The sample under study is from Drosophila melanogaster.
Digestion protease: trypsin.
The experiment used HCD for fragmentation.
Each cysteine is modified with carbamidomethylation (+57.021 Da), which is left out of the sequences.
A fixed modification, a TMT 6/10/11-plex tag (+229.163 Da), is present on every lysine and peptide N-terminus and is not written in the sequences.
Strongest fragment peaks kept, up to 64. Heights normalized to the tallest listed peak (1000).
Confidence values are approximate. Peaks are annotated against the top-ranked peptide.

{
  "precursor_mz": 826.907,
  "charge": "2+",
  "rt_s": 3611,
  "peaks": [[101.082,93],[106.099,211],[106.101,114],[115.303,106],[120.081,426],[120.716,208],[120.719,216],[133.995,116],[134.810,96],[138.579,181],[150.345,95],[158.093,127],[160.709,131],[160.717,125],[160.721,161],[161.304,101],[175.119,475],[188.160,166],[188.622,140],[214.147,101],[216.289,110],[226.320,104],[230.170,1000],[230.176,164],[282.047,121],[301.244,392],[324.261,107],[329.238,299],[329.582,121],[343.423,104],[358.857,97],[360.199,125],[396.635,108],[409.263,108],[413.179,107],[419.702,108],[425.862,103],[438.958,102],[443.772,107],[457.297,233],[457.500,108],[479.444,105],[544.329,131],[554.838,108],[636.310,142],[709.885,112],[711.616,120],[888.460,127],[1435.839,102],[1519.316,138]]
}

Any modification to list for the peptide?
None to report.

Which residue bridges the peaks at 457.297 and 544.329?
For a gap of 87.032, the match is serine (S), with residue mass 87.032.

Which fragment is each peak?
y1	175.119
y3	360.199
y5	636.310
b1	329.238
b2	457.297
b3	544.329
b6	888.460
y1-NH3	158.093
a1	301.244
Imm-F	120.081
cleaved tag	230.170

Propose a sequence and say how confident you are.
1. VQSTNEEFENAR 0.99

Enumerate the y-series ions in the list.
y1, y3 and y5.

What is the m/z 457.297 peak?
m/z 457.297 is assigned as b2, that is, the first 2 residues (VQ), charge 1+.

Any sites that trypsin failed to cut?
Missed cleavages: none.

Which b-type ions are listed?
b1, b2, b3 and b6.